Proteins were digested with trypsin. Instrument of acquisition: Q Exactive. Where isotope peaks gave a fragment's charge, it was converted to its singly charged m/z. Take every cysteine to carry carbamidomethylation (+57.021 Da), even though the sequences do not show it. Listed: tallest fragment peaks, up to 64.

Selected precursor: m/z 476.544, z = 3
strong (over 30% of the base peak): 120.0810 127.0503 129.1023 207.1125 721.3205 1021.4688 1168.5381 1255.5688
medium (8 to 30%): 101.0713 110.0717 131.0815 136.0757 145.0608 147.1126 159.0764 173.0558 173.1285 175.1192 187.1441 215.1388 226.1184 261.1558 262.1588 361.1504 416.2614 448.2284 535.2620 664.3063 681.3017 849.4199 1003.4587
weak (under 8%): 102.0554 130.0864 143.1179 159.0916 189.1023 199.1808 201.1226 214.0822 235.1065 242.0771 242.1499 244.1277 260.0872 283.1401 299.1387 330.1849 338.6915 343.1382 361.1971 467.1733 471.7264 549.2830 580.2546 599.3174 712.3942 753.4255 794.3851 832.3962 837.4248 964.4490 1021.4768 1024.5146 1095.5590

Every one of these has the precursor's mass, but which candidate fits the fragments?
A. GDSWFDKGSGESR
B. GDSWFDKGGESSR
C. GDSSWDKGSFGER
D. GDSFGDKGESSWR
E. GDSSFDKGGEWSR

D
Matched ions (b and y): 5 for A, 5 for B, 5 for C, 13 for D and 6 for E.

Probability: 99%
Fragment assignments:
- 102.0554: Imm-E
- 120.0810: Imm-F
- 145.0608: a2
- 159.0916: Imm-W
- 173.0558: b2
- 175.1192: y1
- 207.1125: internal-SF-CO
- 235.1065: internal-SF
- 242.0771: b3-H2O
- 244.1277: internal-DK
- 260.0872: b3
- 343.1382: internal-SSW-H2O
- 361.1504: internal-SSW
- 361.1971: y2
- 448.2284: y3
- 535.2620: y4
- 664.3063: y5
- 721.3205: y6
- 832.3962: y7-NH3
- 849.4199: y7
- 964.4490: y8
- 1003.4587: y9-H2O
- 1021.4688: y9
- 1168.5381: y10
- 1255.5688: y11